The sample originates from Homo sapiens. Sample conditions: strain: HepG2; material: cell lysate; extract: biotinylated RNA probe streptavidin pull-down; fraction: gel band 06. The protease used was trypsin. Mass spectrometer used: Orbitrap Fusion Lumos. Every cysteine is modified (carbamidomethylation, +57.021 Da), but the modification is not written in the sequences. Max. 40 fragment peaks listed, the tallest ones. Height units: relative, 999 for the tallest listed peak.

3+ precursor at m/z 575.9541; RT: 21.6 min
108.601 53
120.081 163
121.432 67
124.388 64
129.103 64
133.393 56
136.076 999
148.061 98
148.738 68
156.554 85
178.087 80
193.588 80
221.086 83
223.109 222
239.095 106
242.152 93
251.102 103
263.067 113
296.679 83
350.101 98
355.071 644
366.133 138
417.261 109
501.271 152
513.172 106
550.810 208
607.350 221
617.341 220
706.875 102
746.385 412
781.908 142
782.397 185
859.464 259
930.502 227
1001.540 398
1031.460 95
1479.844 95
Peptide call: YSDM(+15.99)IVAAIQ(+0.98)AEKNR (confidence 99%)
Modifications: oxidation on M4 and deamidation on Q10
Molecular formula: C73H120N20O26S
Monoisotopic mass: 1724.8403 Da
Mass error: +0.1 ppm
Explained intensity: 63%
Bonds covered: 11 of 14
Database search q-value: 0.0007
Protein: Histone H1.0 (H1-0, P07305)
Protein positions: 28-42
Organism: Homo sapiens
Residues the ladder does not order: A11-E12, K13-R15
Peaks accounted for: 417.261 -> y3; 617.341 -> y5; 746.385 -> y6; 859.464 -> y7; 930.502 -> y8; 1001.540 -> y9; 501.271 -> y9++; 550.810 -> y10++; 607.350 -> y11++; 781.908 -> y14++; 251.102 -> b2; 366.133 -> b3; 513.172 -> b4; 223.109 -> a2; 242.152 -> int VAA; 350.101 -> int SDM(+15.99); 136.076 -> Y immonium